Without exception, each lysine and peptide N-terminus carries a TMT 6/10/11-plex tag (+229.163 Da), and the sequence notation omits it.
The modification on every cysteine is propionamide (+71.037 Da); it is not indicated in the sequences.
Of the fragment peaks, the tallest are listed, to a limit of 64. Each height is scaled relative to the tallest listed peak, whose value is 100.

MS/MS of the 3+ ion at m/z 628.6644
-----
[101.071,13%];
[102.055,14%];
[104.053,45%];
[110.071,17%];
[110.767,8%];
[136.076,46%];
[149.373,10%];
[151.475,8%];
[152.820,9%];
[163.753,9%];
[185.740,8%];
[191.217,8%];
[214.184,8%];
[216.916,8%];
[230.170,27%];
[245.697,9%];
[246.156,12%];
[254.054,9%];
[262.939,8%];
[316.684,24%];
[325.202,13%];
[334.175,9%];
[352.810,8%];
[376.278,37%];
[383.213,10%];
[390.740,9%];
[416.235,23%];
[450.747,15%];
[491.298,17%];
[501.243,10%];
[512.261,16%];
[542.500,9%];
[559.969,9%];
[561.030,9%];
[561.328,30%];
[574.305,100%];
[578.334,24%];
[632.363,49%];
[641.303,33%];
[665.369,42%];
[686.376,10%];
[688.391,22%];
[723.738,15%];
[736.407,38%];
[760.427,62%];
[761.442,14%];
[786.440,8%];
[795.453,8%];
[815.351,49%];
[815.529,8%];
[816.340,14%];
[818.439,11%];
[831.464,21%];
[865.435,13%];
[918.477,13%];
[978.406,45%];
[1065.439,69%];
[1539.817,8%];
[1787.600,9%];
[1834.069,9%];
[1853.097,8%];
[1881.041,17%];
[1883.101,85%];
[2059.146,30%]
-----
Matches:
1) LSMAQASTEASSDK	very strong, 99%
Mods: only the fixed ones
Chemical formula: C72[13C]8H136N18[15N]2O29S
Precursor mass error: +0.1 ppm
Explained intensity: 34%
Bond coverage: 11 of 13
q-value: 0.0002
Species: Mus musculus
Neutral mass: 1882.971 Da
Residues whose order the peaks leave open: L1-M3
Interpreted peaks: 101.071 -> immonium Q, 102.055 -> immonium E, 104.053 -> immonium M, 230.170 -> cleaved tag, 246.156 -> y2++, 376.278 -> y1, 491.298 -> y2, 561.328 -> b3, 578.334 -> y3, 632.363 -> b4, 665.369 -> y4, 736.407 -> y5, 760.427 -> b5, 831.464 -> b6, 865.435 -> y6, 918.477 -> b7

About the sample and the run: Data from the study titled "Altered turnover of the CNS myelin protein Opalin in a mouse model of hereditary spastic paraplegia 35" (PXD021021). The sample was taken from Mus musculus. Myelin purified from brain by sucrose gradient; acetone precipitation, DTT reduction, acrylamide alkylation, trypsin digestion, TMTsixplex labelling, OFFGEL fractionation (12 fractions), StageTip desalting; Easy-nLC C18 60 min gradient, Orbitrap Velos HCD top10. Proteins were subjected to digestion with trypsin. The instrument in this experiment was LTQ Orbitrap Velos. Charge deconvolution was applied to those fragments whose charge was readable.